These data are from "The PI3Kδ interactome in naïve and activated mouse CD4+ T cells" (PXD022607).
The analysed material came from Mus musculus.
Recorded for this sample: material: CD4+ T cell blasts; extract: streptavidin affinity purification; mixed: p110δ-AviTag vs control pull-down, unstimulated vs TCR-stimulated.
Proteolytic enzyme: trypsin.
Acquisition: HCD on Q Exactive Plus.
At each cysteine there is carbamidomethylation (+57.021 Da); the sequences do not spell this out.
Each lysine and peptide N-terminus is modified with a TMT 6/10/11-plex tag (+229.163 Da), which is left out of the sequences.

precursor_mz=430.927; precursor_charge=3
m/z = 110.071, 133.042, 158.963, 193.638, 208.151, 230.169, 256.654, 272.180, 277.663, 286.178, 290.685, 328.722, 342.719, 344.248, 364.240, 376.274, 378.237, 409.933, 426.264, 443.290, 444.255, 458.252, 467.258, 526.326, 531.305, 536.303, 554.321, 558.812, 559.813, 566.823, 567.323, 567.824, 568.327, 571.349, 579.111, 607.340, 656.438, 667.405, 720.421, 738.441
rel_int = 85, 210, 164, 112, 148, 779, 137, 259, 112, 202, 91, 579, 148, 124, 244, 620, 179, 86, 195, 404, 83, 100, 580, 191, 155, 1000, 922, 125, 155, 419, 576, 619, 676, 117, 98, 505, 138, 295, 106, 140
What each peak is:
376.27 → y1+ +K
536.30 → y2+ +C
607.34 → y3+ +A
720.42 → y4+ +L
193.64 → b1++ +R
443.29 → b2+ +G
571.35 → b3+ +Q
286.18 → b3++
342.72 → b4++ +L
378.24 → b5++ +A
458.25 → b6++ +C
426.26 → b2-NH3+
554.32 → b3-NH3+
277.66 → b3-NH3++
667.41 → b4-NH3+
738.44 → b5-NH3+
133.04 → immonium C(cam)
230.17 → whole tag
Sequence: RGQLACK (99%)
PTMs: only the fixed ones | Calculated monoisotopic mass: 1289.7644 Da | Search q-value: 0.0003 | Protein match: Myotubularin-related protein 5 (Sbf1, Q6ZPE2) | Protein positions: 1545-1551 | Observed mass: 1289.759 Da